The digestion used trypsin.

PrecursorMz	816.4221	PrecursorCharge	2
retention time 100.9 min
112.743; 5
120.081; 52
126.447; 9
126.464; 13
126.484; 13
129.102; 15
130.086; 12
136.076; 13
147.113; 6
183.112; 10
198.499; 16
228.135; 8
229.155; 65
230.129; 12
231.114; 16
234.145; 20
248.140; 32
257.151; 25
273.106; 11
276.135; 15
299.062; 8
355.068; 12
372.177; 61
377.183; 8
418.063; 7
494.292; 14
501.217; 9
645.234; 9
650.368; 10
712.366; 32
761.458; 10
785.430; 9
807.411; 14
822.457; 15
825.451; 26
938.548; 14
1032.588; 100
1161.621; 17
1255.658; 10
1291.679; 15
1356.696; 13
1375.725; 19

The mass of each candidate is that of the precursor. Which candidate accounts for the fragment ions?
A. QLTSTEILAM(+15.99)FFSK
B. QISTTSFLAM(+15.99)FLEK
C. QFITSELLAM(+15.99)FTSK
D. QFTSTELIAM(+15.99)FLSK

QFTSTELIAM(+15.99)FLSK, labeled D. In terms of matched b and y ions, the counts are 2 for A, 2 for B, 4 for C and 10 for D.

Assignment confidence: secure
Peak annotations: imm(F) (120.081); y1-18 (129.102); y1-17 (130.086); y1 (147.113); y2 (234.145); a2 (248.140); b2 (276.135); b3 (377.183); y4 (494.292); y6 (712.366); y7-64 (761.458); parent-18^2+ (807.411); y7 (825.451); y8 (938.548); y11 (1255.658); y12 (1356.696)